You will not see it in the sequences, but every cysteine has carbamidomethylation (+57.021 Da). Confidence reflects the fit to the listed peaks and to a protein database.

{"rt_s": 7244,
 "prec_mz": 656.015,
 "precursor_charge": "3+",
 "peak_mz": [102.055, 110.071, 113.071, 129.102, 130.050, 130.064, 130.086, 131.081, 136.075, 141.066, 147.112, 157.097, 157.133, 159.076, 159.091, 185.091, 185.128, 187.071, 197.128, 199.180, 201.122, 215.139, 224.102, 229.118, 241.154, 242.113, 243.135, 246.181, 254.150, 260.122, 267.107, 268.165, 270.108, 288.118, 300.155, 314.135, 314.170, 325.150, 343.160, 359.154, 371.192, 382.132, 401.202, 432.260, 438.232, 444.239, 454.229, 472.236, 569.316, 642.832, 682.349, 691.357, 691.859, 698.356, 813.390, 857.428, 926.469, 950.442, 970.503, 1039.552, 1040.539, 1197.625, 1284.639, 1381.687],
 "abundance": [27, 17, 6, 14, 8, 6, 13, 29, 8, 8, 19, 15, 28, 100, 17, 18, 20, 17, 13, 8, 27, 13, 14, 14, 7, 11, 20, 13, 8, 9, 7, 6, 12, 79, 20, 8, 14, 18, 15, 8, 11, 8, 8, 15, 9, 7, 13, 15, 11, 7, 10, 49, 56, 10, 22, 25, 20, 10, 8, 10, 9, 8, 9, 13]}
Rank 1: TGELAIPSGTLLDEHWVK (confident, 99%)
Theoretical neutral mass: 1965.0207 Da; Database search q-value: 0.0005; Precursor neutral mass: 1965.023 Da; Stretches of unproven order: T1-G2, G9-T10
Ion assignments: E immonium (102.055), H immonium (110.071), y1-H2O+ (129.102), y1-NH3+ (130.086), a2+ (131.081), b2-H2O+ (141.066), y1+ (147.112), int(PS-CO) (157.097), int(LA-CO) (157.133), b2+ (159.076), W immonium (159.091), int(PS) (185.091), int(LA) (185.128), int(GE) (187.071), int(TL-H2O) (197.128), int(LD-CO) (201.122), int(TL) (215.139), int(PSG-H2O) (224.102), int(LD) (229.118), int(PSG) (242.113), int(EL) (243.135), y2+ (246.181), a3+ (260.122), int(EH) (267.107), b3-H2O+ (270.108), b3+ (288.118), int(GEL) (300.155), int(ELA) (314.170), int(PSGT) (343.160), int(GELA) (371.192), int(DEH) (382.132), b4+ (401.202), y3+ (432.260), b5-H2O+ (454.229), b5+ (472.236), y4+ (569.316), y11++ (642.832), y12-H2O++ (682.349), y12++ (691.357), y12++ iso1 (691.859), y5+ (698.356), y6+ (813.390), y7+ (926.469), y8+ (1039.552), y10+ (1197.625)

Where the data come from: Proteins were cut into peptides with trypsin. Fragmentation was carried out by HCD, with Q Exactive as the instrument.